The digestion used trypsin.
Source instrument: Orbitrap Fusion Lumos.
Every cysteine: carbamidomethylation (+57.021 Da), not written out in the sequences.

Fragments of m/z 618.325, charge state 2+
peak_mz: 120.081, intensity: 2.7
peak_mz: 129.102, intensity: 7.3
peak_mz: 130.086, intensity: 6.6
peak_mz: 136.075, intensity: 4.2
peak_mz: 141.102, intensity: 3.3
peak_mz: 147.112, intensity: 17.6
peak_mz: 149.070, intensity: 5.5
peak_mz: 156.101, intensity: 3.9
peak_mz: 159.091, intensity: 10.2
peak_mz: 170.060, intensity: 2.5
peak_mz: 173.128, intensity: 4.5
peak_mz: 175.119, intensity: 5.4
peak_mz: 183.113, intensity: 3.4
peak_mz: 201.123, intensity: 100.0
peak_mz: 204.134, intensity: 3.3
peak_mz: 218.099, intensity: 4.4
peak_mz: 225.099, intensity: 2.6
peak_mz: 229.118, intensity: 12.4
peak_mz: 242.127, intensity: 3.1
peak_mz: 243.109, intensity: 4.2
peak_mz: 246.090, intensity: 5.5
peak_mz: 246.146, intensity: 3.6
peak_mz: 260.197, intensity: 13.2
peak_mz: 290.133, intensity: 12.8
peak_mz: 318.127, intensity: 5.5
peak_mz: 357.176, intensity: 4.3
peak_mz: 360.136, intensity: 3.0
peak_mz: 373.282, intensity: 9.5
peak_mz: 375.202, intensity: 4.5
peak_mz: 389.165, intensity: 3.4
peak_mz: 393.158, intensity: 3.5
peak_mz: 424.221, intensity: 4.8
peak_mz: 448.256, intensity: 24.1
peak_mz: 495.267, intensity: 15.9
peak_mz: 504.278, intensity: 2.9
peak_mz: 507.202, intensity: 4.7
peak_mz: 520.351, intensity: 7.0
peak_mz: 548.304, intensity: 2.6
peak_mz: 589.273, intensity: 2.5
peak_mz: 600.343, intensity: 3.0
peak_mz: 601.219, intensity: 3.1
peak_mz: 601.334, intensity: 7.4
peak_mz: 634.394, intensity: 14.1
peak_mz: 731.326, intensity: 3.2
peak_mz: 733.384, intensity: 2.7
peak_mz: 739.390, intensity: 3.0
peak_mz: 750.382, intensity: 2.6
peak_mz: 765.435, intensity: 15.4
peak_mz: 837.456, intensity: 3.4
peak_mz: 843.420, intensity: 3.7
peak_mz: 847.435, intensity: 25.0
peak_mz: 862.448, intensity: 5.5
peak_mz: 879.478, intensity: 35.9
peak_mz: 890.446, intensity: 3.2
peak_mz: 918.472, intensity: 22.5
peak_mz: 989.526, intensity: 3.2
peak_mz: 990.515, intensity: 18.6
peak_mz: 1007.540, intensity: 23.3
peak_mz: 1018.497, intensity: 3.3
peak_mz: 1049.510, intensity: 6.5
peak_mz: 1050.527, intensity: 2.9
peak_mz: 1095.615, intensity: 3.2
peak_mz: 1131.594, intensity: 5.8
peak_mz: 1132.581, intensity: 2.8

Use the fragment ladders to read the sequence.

With m/z 618.325 and charge 2+, the precursor has a neutral mass of 1234.635 Da.

In the y series, reading runs from the C-terminus and begins at water plus a proton (19.018):
y1 147.112: +128.094 = K
y2 260.197: +113.085 = L/I
y3 373.282: +113.085 = L/I
y4 520.351: +147.069 = F
y5 634.394: +114.043 = N
y6 765.435: +131.041 = M
y7 879.478: +114.043 = N
y8 1007.540: +128.062 = Q
Between the last y ion and the whole peptide (MH+): 228.10 = tentatively D + L/I, or E + V, or M + P, or N + N, order unknown

b ladder, starting at 1.007 for a proton, read from the N-terminus:
b2 229.118: +228.111 = tentatively D + L/I, or E + V, or M + P, order unknown
b3 357.176: +128.058 = Q

Putting the steps together: {228.111}QNMNFLLK. This is not a full sequence. Leu and Ile weigh the same, so both are written L.

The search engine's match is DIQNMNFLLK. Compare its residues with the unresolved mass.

- DI: calculated 228.111, observed 228.111
Its calculated mass is 1234.638 Da, and the precursor gives 1234.635.

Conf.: 99%
Interpreted peaks: 120.081 (imm. F); 129.102 (y1-H2O); 130.086 (y1-NH3); 147.112 (y1); 201.123 (a2); 229.118 (b2); 243.109 (internal-QN); 246.090 (internal-NM); 260.197 (y2); 357.176 (b3); 360.136 (internal-NMN); 373.282 (y3); 375.202 (internal-NFL); 393.158 (internal-MNF); 504.278 (y8++); 507.202 (internal-NMNF); 520.351 (y4); 634.394 (y5); 765.435 (y6); 862.448 (y7-NH3); 879.478 (y7); 990.515 (y8-NH3); 1007.540 (y8)